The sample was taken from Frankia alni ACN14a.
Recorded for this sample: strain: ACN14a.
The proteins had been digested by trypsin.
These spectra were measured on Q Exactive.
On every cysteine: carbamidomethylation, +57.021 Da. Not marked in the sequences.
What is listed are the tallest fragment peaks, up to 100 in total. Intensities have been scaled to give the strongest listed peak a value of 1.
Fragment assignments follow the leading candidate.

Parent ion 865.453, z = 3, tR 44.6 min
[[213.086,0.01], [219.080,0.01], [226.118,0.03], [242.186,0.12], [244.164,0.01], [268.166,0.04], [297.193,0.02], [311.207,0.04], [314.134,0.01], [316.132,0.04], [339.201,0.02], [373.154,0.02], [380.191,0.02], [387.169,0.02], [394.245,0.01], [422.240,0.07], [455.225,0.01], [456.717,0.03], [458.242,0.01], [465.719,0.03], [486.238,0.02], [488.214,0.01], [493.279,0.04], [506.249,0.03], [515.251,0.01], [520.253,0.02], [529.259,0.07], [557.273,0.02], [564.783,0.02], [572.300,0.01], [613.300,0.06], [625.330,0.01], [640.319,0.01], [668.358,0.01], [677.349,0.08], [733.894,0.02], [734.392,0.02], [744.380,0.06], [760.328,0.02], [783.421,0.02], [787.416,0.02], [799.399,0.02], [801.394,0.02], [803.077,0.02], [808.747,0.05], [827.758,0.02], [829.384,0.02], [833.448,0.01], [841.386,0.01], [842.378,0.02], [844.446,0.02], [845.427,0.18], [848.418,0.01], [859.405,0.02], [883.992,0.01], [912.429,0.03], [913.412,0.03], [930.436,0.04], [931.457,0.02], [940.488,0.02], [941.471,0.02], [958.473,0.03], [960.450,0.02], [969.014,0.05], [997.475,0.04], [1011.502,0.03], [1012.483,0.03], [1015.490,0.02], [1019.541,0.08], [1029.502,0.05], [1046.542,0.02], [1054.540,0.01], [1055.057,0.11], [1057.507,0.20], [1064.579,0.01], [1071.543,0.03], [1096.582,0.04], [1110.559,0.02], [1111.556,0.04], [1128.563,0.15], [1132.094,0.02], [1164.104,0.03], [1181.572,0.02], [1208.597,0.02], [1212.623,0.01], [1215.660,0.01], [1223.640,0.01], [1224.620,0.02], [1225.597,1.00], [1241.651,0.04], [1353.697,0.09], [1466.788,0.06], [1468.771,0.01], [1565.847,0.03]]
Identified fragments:
744.380 y6
845.427 y7 +T
960.450 y8 +D
1057.507 y9 +P
529.259 y9^2
564.783 y10^2 +A
1225.597 y11 +P
613.300 y11^2
1353.697 y12 +K
677.349 y12^2
1565.847 y14 +VL
783.421 y14^2
940.488 y17^2 +NTV
969.014 y18^2 +G
1019.541 y19^2 +T
1055.057 y20^2 +A
1164.104 y22^2 +AM(+15.99)
1212.623 y23^2 +P
808.747 y23^3
827.758 y24^3 +G
268.166 b3 +LGP
339.201 b4 +A
486.238 b5 +M(+15.99)
557.273 b6 +A
829.384 b9 +TGN
930.436 b10 +T
1029.502 b11 +V
1128.563 b12 +V
1241.651 b13 +L
1466.788 b15 +KP
733.894 b15^2
520.253 y9-H2O^2
1046.542 y20-NH3^2
1132.094 y22-CH4SO^2
422.240 b5-CH4SO
493.279 b6-CH4SO
640.319 b7-H2O
912.429 b10-H2O
913.412 b10-NH3
1011.502 b11-H2O
1012.483 b11-NH3
1064.579 b12-CH4SO
1110.559 b12-H2O
1111.556 b12-NH3
1223.640 b13-H2O
1224.620 b13-NH3
311.207 a4
458.242 a5
801.394 a9
213.086 internal-PD
219.080 internal-AM(+15.99)
226.118 internal-GPA
242.186 internal-LK
297.193 internal-KPA
314.134 internal-PDT
316.132 internal-PAM(+15.99)
373.154 internal-GPAM(+15.99)
387.169 internal-PAM(+15.99)A
394.245 internal-KPAP
488.214 internal-PAM(+15.99)AT
734.392 b15^2 13C
Assignment: LGPAM(+15.99)ATGNTVVLKPAPDTPWNATR
Est. probability: 99%
Calculated monoisotopic mass: 2593.3323 Da
Neutral mass: 2593.337 Da